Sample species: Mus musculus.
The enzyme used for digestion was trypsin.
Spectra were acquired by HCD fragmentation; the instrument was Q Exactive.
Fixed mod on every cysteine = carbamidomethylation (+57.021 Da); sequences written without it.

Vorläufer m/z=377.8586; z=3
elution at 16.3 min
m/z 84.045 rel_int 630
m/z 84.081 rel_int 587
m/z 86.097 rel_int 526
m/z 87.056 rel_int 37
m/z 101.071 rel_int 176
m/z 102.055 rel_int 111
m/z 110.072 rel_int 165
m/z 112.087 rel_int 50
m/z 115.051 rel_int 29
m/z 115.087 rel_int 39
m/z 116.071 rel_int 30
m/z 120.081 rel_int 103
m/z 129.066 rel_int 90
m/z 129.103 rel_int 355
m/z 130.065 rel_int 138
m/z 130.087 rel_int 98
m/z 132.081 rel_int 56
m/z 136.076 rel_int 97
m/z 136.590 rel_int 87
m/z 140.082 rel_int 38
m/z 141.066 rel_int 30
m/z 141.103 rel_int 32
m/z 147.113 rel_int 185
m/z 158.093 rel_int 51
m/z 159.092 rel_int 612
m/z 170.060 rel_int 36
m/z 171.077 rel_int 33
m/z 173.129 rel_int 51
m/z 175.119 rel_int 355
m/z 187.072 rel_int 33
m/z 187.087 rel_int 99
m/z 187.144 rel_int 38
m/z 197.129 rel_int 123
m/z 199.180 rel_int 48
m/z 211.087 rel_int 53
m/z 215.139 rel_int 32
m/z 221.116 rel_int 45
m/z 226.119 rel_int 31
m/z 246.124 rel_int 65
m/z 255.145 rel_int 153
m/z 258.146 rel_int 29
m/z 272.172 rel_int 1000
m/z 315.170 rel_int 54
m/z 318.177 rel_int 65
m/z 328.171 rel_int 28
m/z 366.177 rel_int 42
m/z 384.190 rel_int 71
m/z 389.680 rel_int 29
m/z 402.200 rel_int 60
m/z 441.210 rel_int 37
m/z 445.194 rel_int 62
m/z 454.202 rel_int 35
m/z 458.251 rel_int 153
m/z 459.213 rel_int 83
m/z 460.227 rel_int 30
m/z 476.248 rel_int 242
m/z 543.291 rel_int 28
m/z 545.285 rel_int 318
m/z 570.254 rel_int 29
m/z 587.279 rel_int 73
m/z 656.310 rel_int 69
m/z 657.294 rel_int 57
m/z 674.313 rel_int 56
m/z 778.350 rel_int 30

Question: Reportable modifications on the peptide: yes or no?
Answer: None to report.

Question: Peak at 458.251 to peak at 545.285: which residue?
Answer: The gap amounts to 87.034; the matching residue is serine (S) at residue mass 87.032.

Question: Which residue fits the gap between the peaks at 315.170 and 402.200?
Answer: Between the peaks lies a gap of 87.030, matching serine (S), for which the residue mass is 87.032.

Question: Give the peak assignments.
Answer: 84.045 [immonium E-H2O], 84.081 [immonium K-NH3], 101.071 [immonium Q], 102.055 [immonium E], 112.087 [immonium R-NH3], 136.590 [y2++], 158.093 [y1-NH3], 159.092 [immonium W], 175.119 [y1], 187.072 [internal-GE], 221.116 [y3-NH3++], 255.145 [y2-NH3], 272.172 [y2], 315.170 [b3], 328.171 [y5-H2O++], 384.190 [b4-H2O], 402.200 [b4], 441.210 [b5-H2O], 458.251 [y3], 545.285 [y4], 570.254 [b6-NH3], 587.279 [b6], 674.313 [b7]

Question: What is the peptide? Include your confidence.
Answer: KGESGQSWPR
Match confidence: 99%

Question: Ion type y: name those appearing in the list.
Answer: y1, y2, y3 and y4.